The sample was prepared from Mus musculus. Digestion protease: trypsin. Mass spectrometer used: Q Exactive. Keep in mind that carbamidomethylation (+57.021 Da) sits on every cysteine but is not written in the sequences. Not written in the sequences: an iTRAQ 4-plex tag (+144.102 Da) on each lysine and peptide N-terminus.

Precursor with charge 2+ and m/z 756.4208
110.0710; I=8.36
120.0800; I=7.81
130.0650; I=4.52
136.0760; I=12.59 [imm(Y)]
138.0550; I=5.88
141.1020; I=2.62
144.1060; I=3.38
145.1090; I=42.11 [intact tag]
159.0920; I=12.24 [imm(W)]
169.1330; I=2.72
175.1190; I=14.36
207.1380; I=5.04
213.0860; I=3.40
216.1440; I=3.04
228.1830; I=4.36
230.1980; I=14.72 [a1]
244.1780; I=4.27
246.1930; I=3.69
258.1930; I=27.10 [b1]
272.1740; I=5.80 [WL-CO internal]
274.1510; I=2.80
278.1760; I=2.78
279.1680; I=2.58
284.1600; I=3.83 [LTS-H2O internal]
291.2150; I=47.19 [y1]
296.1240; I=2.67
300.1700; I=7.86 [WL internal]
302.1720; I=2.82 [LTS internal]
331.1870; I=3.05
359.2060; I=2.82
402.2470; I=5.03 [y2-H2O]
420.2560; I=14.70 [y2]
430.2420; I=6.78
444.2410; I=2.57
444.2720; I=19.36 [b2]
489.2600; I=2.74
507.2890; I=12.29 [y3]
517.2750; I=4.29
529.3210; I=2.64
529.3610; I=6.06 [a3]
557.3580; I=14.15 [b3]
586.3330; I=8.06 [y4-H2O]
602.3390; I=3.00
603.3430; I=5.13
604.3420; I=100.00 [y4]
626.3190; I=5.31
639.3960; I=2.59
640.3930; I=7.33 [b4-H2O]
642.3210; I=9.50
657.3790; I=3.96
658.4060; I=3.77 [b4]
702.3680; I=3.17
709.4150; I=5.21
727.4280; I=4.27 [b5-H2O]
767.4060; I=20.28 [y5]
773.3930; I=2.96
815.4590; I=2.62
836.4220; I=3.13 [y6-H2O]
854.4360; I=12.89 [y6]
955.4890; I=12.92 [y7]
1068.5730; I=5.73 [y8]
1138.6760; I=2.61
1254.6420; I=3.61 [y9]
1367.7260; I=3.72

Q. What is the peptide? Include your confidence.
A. LWLTSYPSEK (very high, 99%)

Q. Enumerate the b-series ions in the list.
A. b1, b2, b3 and b4.

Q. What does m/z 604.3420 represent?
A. m/z 604.3420 is labelled y4, which refers to the last 4 residues (PSEK), charge 1+.

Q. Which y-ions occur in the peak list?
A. y1, y2, y3, y4, y5, y6, y7, y8 and y9.